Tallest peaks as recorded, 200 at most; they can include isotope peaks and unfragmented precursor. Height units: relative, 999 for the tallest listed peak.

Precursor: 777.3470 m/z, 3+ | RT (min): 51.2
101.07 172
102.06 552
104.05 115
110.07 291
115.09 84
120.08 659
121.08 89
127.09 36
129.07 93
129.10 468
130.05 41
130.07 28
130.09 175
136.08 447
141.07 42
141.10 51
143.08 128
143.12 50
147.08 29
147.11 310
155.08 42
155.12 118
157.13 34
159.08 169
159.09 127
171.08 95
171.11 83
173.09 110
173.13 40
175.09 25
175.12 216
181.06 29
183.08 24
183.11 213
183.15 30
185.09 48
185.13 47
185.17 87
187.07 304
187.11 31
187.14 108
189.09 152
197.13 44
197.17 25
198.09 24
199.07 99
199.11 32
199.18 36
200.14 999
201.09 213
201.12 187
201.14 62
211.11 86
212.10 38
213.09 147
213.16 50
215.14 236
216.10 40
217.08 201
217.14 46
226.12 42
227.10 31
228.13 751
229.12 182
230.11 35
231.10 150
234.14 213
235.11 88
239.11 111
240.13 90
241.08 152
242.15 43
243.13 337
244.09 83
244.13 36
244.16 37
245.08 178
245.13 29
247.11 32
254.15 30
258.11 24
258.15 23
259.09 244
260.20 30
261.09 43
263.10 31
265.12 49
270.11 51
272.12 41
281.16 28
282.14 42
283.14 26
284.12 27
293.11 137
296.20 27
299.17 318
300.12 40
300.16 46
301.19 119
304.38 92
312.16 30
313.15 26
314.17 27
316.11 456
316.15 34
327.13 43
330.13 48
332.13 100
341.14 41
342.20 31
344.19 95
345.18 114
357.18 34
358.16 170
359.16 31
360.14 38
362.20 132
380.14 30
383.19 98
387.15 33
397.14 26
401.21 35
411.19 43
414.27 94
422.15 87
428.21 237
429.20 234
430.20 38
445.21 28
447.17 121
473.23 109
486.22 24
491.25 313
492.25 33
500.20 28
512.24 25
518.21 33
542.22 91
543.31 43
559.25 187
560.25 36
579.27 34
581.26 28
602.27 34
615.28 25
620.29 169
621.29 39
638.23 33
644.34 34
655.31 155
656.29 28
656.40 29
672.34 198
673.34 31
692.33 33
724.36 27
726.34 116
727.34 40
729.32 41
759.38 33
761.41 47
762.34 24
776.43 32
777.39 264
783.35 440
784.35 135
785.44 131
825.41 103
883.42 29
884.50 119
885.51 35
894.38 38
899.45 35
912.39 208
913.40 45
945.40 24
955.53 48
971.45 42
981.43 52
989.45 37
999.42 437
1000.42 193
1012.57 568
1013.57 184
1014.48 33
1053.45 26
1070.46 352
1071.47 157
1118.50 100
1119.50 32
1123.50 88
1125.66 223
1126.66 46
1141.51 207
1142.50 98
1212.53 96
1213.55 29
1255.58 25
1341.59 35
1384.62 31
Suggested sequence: NLAEMISTEEAAASEYEEQSK
Confidence in the match: confident, 99%
Modified residues: none
Chemical formula: C96H152N24O41S
Mass error: -3.3 ppm
Share of listed intensity explained: 58%
Bonds covered: 18 of 20
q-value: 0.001
Protein match: Uncharacterized protein (PCOR1329_LOCUS66718, A0ABN9WF44)
Stretches of unproven order: N1-L2, T8-E9
Assigned peaks: 101.07 immonium Q, 102.06 immonium E, 104.05 immonium M, 115.09 int(AA-CO), 129.10 y1-H2O, 130.09 y1-NH3, 136.08 immonium Y, 141.07 int(AS-H2O), 143.08 int(AA), 147.11 y1, 157.13 int(LA-CO), 159.08 int(AS), 171.08 int(ST-H2O), 173.09 y3-NH3(2+), 173.13 int(IS-CO), 183.08 int(AE-H2O), 183.11 int(IS-H2O), 185.13 int(LA), 189.09 int(ST), 198.09 int(QS-H2O), 199.07 int(SE-H2O), 200.14 a2, 201.09 int(AE), 201.12 int(IS), 201.14 a2 M+1, 211.11 b2-NH3, 212.10 int(AAS-H2O), 213.09 int(TE-H2O), 216.10 int(QS), 217.08 int(SE), 217.14 int(MI-CO), 228.13 b2, 230.11 int(AAS), 231.10 int(TE), 234.14 y2, 241.08 int(EE-H2O), 245.13 int(MI), 258.11 int(EQ), 259.09 int(EE), 261.09 int(EM), 265.12 int(EY-CO), 272.12 int(EAA), 281.16 b3-H2O, 282.14 b3-NH3, 293.11 int(EY), 299.17 b3, 314.17 int(LAE), 330.13 int(EEA), 332.13 int(AEM), 344.19 y3-H2O, 345.18 y3-NH3, 362.20 y3, 380.14 int(SEY), 387.15 int(EEQ), 411.19 b4-NH3, 422.15 int(EYE), 428.21 b4, 445.21 int(LAEM), 447.17 int(STEE), 473.23 y4-H2O, 491.25 y4, 492.25 y4 M+1, 559.25 b5, 602.27 y5-H2O, 620.29 y5, 644.34 a6, 655.31 b6-NH3, 672.34 b6, 759.38 b7, 783.35 y6, 784.35 y6 M+1, 894.38 y7-H2O, 912.39 y7, 913.40 y7 M+1, 971.45 b9-H2O, 989.45 b9, 999.42 y8, 1000.42 y8 M+1, 1053.45 y9-NH3, 1070.46 y9, 1071.47 y9 M+1, 1118.50 b10, 1119.50 b10 M+1, 1123.50 y10-H2O, 1141.51 y10, 1142.50 y10 M+1, 1212.53 y11, 1341.59 y12

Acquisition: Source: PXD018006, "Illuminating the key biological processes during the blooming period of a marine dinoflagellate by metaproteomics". The sample comes from Prorocentrum donghaiense. Sample conditions: material: cells (field phytoplankton); setting: coastal sea, dinoflagellate bloom area; extract: tryptic peptides, high-pH reversed-phase fraction. Protease for the digest: trypsin. Spectra were recorded on Q Exactive HF using HCD fragmentation.